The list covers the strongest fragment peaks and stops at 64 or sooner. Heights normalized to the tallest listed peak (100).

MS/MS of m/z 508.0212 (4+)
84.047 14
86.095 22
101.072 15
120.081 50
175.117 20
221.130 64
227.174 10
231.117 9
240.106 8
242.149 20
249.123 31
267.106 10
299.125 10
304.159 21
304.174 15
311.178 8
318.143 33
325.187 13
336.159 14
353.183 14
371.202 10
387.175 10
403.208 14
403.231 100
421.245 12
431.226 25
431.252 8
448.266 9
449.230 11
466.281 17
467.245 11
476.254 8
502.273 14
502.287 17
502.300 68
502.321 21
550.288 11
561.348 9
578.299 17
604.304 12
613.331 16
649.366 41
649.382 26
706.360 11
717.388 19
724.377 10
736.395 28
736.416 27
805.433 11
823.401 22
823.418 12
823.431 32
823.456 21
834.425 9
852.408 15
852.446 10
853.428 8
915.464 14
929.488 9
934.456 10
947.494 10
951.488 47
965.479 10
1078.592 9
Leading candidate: TFSLFQQLIQSSFVVER
Conf.: 0.99
Elemental formula: C94H145N23O27
Theoretical neutral mass: 2028.0680 Da
Cleavages seen: 14 of 16
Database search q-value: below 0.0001
From protein: Signal transducer and activator of transcription 1-alpha/beta (STAT1, P42224)
Residues: 305-321
Residues the ladder does not order: T1-F2
Peak annotations: [(175.12, "y1"), (304.16, "y2"), (403.23, "y3"), (502.30, "y4"), (649.37, "y5"), (325.19, "y5(2+)"), (736.40, "y6"), (823.43, "y7"), (951.49, "y8"), (476.25, "y8(2+)"), (717.39, "y12(2+)"), (249.12, "b2"), (336.16, "b3"), (449.23, "b4"), (724.38, "b6"), (852.41, "b7"), (1078.59, "b9"), (805.43, "y7-18"), (403.21, "y7-18(2+)"), (934.46, "y8-17"), (467.25, "y8-18(2+)"), (231.12, "b2-18"), (318.14, "b3-18"), (431.23, "b4-18"), (578.30, "b5-18"), (706.36, "b6-18"), (834.43, "b7-18"), (947.49, "b8-18"), (221.13, "a2"), (421.25, "a4"), (227.17, "internal-LI"), (242.15, "internal-QL"), (86.10, "immonium L/I"), (101.07, "immonium Q"), (120.08, "immonium F")]

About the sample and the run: Source species: Homo sapiens. Deep one-shot shotgun proteome profiling of an adult human dermal fibroblast cell line using a two-meter monolithic silica C18 capillary column without prefractionation. Triplicate measurements were merged to build a customised protein database for a project on iPS cells. Digestion enzyme: trypsin. The experiment used TripleTOF 5600 as its mass spectrometer.